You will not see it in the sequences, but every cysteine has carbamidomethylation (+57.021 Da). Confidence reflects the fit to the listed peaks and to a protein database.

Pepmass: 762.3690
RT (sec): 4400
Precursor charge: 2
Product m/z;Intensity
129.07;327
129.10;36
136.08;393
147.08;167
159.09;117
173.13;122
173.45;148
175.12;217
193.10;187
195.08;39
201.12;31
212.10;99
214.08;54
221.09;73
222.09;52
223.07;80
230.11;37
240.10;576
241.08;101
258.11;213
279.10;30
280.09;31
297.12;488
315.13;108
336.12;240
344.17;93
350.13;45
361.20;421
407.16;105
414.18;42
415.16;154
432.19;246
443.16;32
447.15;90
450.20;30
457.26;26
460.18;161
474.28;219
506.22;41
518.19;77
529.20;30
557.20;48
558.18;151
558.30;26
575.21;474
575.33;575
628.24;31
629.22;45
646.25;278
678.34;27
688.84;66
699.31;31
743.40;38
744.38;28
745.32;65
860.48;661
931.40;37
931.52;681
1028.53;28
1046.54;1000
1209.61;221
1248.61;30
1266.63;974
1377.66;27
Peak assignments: y1 (175.12), y2 (361.20), y3 (474.28), y4 (575.33), y6 (860.48), y7 (931.52), y8 (1046.54), y9 (1209.61), y10 (1266.63), b2 (258.11), b3 (315.13), y2-NH3 (344.17), y3-NH3 (457.26), y4-NH3 (558.30), y5-H2O (743.40), y5-NH3 (744.38), y8-H2O (1028.53), y10-H2O (1248.61), y11-NH3 (1377.66), y11-H2O^2 (688.84), b2-H2O (240.10), b2-NH3 (241.08), b3-H2O (297.12), b4-H2O (460.18), b5-H2O (575.21), b6-H2O (646.25), b7-H2O (745.32), b8-H2O (931.40), a2 (230.11), int GY-CO (193.10), int GY (221.09), int YD (279.10), int GYD (336.12), int YDA (350.13), int GYDA (407.16), immonium Y (136.08), immonium W (159.09)
Hits:
  EQGYDAVWTIWR - 99%
PTMs: none
Chemical formula: C71H98N18O20
Calculated mass: 1522.7205 Da
Error: +1.9 ppm
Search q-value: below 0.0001
Protein match: Tricarboxylate transport protein TctC (SMUL_2356, A0AA86AQ45)
Neutral mass: 1522.723 Da
Residues whose order the peaks leave open: E1-Q2, V7-W8

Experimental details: Species in the dataset: Sulfurospirillum multivorans and Sulfurospirillum cavolei NBRC 109482. Recorded for this sample: material: cells; extract: crude extract, short SDS gel cleanup. The protease here was trypsin. Instrument: Orbitrap Fusion, HCD.